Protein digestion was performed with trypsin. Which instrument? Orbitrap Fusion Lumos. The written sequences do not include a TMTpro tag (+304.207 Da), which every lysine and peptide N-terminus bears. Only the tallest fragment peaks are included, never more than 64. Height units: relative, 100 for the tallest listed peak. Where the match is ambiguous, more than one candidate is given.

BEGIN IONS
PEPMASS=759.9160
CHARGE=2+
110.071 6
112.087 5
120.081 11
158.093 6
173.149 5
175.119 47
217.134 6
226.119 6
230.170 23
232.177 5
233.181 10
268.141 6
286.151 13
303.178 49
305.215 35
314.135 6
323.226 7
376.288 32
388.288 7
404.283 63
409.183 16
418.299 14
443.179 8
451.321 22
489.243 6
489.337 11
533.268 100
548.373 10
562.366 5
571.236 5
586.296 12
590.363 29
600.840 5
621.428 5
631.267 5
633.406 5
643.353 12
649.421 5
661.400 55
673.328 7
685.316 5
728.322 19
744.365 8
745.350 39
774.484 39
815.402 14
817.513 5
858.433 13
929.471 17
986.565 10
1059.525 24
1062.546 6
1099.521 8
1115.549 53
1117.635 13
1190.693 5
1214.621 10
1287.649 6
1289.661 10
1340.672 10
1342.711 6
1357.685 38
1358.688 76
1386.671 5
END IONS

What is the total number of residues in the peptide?
Number of residues: 10.

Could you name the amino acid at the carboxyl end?
Residue: arginine (R).

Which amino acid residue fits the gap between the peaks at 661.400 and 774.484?
gap=113.084; residue=leucine or isoleucine (L/I); residue mass=113.084

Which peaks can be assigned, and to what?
{"y1": 175.12, "y2": 303.18, "y4": 533.27, "y6": 745.35, "y7": 858.43, "y8": 929.47, "y9": 1115.55, "b1": 404.28, "b2": 590.36, "b3": 661.40, "b4": 774.48, "b6": 986.57, "y1-17": 158.09, "y2-17": 286.15, "y5-17": 631.27, "y6-17": 728.32, "a1": 376.29, "a2": 562.37, "a3": 633.41, "int. PDT": 314.14, "int. PDTE": 443.18, "int. PDTEQ": 571.24, "R-17 immonium": 112.09, "tag ion": 305.22}

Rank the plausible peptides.
VWAIPDTEQR - secure, 99%

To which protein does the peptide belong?
Exocyst complex component 7 (Exoc7, O35250), residues 634 to 643; it is shared, with other genes numbering 1.

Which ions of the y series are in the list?
y1, y2, y4, y6, y7, y8 and y9.

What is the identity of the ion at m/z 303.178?
The peak at m/z 303.178 is y2: the last 2 residues (QR), charge 1+.